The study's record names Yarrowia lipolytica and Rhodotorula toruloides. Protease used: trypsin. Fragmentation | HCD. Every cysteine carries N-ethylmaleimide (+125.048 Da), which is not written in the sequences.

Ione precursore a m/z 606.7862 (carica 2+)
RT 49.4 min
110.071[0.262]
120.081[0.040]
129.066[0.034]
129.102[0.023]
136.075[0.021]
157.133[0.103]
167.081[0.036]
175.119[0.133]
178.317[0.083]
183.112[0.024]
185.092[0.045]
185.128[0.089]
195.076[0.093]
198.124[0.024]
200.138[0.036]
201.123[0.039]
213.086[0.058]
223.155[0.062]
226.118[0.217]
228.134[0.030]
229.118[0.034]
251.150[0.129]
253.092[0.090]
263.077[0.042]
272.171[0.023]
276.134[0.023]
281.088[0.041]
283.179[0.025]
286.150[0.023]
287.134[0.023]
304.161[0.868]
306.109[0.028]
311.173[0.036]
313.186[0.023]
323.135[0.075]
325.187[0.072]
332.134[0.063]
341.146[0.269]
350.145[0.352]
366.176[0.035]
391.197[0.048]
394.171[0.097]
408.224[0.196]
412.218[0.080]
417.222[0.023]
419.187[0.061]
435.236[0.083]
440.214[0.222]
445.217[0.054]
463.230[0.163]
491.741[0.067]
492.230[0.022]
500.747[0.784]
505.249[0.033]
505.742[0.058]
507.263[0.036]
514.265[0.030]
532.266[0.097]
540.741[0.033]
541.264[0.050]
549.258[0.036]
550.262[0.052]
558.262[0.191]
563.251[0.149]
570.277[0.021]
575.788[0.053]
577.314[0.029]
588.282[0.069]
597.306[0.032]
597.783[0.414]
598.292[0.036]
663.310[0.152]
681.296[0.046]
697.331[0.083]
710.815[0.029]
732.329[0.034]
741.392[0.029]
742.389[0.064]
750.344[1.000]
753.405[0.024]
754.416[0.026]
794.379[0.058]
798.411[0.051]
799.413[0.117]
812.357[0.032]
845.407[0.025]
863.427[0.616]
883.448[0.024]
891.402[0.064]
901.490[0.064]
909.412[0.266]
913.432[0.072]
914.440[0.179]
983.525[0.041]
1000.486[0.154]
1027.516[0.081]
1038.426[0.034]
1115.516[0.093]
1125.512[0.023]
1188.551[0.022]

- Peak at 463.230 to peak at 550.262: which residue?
  Peak-to-peak difference 87.032; matches serine (S), residue mass 87.032.

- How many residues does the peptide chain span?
  A total of 10 residues.

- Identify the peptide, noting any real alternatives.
  PDHLSMLDER
Reliability: 0.99

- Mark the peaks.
  immonium H 110.07 | y1 175.12 | int(LS-H2O) 183.11 | a2 185.09 | b2-H2O 195.08 | int(LS) 201.12 | b2 213.09 | int(HL-CO) 223.16 | int(LD) 229.12 | int(HL) 251.15 | int(DH) 253.09 | y2-H2O 286.15 | y2-NH3 287.13 | y2 304.16 | b3-H2O 332.13 | b3 350.15 | int(DHL) 366.18 | y3 419.19 | a4 435.24 | b4-H2O 445.22 | b4 463.23 | y8-H2O++ 491.74 | y8-NH3++ 492.23 | y8++ 500.75 | y4-H2O 514.27 | y4 532.27 | y9-H2O++ 549.26 | b5 550.26 | y9++ 558.26 | prec-H2O++ 597.78 | y5 663.31 | b6 681.30 | y6-H2O 732.33 | y6 750.34 | b7 794.38 | y7 863.43 | b8-H2O 891.40 | b8 909.41 | y8 1000.49 | y9 1115.52

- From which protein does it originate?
  RHTO0S13e02256g1_1 (RHTO0S_13e02256g, A0A061BA56, Rhodotorula toruloides), residues 345 to 354; it is shared, with other genes numbering 2.